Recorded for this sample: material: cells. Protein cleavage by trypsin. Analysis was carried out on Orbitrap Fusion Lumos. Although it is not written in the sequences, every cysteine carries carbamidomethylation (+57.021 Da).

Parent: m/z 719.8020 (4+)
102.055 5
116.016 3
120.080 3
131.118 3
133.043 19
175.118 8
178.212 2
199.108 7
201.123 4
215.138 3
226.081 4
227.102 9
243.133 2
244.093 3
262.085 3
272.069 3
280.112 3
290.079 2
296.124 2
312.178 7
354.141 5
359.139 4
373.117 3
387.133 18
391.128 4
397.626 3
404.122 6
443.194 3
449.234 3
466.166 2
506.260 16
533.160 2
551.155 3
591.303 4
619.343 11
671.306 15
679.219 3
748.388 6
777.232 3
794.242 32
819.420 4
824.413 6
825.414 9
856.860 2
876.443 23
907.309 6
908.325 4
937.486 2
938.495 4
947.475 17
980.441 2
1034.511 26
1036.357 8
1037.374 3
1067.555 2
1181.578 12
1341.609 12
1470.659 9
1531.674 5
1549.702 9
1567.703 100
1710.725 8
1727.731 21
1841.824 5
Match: CTECQDIELCPECFSAGAEIGHHR 0.99
Modifications: only the fixed ones | Elemental formula: C116H178N36O42S4 | Theoretical neutral mass: 2875.1782 Da | Mass error: +0.2 ppm | Explained intensity: 82% | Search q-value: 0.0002
Fragment annotation: immonium E 102.06; immonium F 120.08; a1 133.04; y1 175.12; internal PE-CO 199.11; internal IE-CO 215.14; internal PE 227.10; internal IE 243.13; internal QD 244.09; b2 262.09; internal EC-H2O 272.07; internal EC 290.08; y2 312.18; b3-H2O 373.12; internal CPE 387.13; b3 391.13; internal CQD 404.12; y3 449.23; y4 506.26; b4 551.16; y11(2+) 591.30; y5 619.34; y12(2+) 671.31; b5 679.22; y6 748.39; b6 794.24; y7 819.42; y8 876.44; y9 947.48; y10 1034.51; b8 1036.36; y11 1181.58; y12 1341.61; y13 1470.66; y14-H2O 1549.70; y14 1567.70; y15-NH3 1710.73; y15 1727.73